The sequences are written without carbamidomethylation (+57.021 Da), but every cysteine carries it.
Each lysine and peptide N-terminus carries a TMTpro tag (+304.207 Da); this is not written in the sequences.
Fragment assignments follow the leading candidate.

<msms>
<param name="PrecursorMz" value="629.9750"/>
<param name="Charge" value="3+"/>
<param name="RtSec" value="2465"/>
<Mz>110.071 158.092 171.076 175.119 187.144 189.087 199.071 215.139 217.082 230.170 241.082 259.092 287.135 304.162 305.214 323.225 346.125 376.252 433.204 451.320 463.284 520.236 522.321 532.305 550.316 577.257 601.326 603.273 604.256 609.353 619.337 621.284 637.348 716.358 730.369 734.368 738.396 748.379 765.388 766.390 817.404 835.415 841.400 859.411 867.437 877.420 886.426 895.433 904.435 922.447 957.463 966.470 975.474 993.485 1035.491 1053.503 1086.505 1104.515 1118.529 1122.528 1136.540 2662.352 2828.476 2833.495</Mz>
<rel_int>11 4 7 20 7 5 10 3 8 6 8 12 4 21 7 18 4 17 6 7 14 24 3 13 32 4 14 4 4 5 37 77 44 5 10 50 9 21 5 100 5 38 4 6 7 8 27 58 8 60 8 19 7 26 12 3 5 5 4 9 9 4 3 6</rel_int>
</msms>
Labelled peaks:
175.119: y1 +R
304.162: y2 +E
433.204: y3 +E
520.236: y4 +S
621.284: y5 +T
734.368: y6 +L
835.415: y7 +T
922.447: y8 +S
993.485: y9 +A
1122.528: y10 +E
376.252: b1 +A
463.284: b2 +S
550.316: b3 +S
637.348: b4 +S
766.390: b5 +E
895.433: b6 +E
966.470: b7 +A
1053.503: b8 +S
158.092: y1-NH3
287.135: y2-NH3
603.273: y5-H2O
604.256: y5-NH3
716.358: y6-H2O
817.404: y7-H2O
904.435: y8-H2O
975.474: y9-H2O
1104.515: y10-H2O
532.305: b3-H2O
619.337: b4-H2O
748.379: b5-H2O
877.420: b6-H2O
1035.491: b8-H2O
1136.540: b9-H2O
522.321: a3
609.353: a4
738.396: a5
867.437: a6
171.076: ST-H2O internal
187.144: TL-CO internal
189.087: ST internal
199.071: SE-H2O internal
215.139: TL internal
217.082: SE internal
241.082: EE-H2O internal
259.092: EE internal
346.125: SEE internal
305.214: intact tag
Best candidate: ASSSEEASTLTSEER
Estimated confidence: confident, 99%
Modifications: only the fixed ones
Calculated mass: 1886.9030 Da
Mass error: +0.1 ppm
Intensity explained: 86%
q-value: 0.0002
Species: Rattus norvegicus
Stretches of unproven order: none

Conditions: The biological material was derived from Rattus norvegicus. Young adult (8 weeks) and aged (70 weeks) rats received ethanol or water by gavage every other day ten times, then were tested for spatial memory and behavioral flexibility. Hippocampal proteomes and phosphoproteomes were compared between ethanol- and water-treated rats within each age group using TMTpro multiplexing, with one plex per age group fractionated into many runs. Proteins were subjected to digestion with trypsin. Instrument = Q Exactive HF.